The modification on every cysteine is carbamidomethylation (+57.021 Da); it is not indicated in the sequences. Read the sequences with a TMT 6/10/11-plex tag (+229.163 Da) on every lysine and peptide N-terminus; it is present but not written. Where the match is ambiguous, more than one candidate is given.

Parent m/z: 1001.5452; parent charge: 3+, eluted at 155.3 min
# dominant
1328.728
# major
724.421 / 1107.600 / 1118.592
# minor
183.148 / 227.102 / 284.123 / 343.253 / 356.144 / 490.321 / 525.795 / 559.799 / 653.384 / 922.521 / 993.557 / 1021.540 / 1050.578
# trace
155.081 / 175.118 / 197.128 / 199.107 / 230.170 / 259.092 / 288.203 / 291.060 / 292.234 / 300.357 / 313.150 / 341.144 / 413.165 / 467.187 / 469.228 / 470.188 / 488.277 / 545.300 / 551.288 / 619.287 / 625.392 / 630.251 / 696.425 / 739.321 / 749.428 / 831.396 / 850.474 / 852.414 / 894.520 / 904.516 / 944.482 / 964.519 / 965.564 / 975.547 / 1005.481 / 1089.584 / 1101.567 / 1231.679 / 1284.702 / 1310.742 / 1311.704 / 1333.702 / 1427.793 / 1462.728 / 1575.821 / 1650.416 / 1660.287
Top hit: LFYAPTAGGPEELVPIPGNTNYAILR
Probability correct: 0.99
Formula: C137[13C]4H217N32[15N]O39
Theoretical neutral mass: 3001.6116 Da
Mass error: +0.7 ppm
Cleavages seen: 20 of 25
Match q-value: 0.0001
From protein: Collagen type XII alpha 1 chain (COL12A1, A0ABI7XGY5)
Location: 1875-1900
Organism: Felis catus
Precursor neutral mass: 3001.614 Da
Identified fragments:
- y12+, 1328.728
- b4+, 724.421
- b9+, 1107.600
- y10+, 1118.592
- b8+, 1050.578
- b3+, 653.384
- b7+, 993.557
- int(PEE), 356.144
- int(PE), 227.102
- b6+, 922.521
- y10++, 559.799
- b2+, 490.321
- y9+, 1021.540
- int(GPE), 284.123
- b1+, 343.253
- y13+, 1427.793
- int(GGPE), 341.144
- int(PEEL), 469.228
- b12+, 1462.728
- int(GP), 155.081
- y1+, 175.118
- b7-H2O+, 975.547
- b13+, 1575.821
- y10-NH3+, 1101.567
- int(PT), 199.107
- y12-NH3+, 1311.704
- a7+, 965.564
- y8+, 964.519
- y11+, 1231.679
- int(EE), 259.092
- y6+, 749.428
- y7+, 850.474
- a4+, 696.425
- b6-H2O+, 904.516
- int(GPEE), 413.165
- b9-H2O+, 1089.584
- cleaved tag, 230.170
- y10-NH3++, 551.288
- int(VP), 197.128
- a6+, 894.520
- y2+, 288.203
- b11+, 1333.702
- a3+, 625.392

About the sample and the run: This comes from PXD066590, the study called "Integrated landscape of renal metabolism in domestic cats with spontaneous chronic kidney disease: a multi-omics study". Sampled organism(s): Felis catus. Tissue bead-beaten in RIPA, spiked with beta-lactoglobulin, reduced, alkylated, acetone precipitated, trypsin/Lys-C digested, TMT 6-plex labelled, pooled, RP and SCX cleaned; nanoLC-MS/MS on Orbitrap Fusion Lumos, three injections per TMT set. Sample details: material: kidney medulla. Peptides were produced with trypsin as the protease. MS used: Orbitrap Fusion Lumos.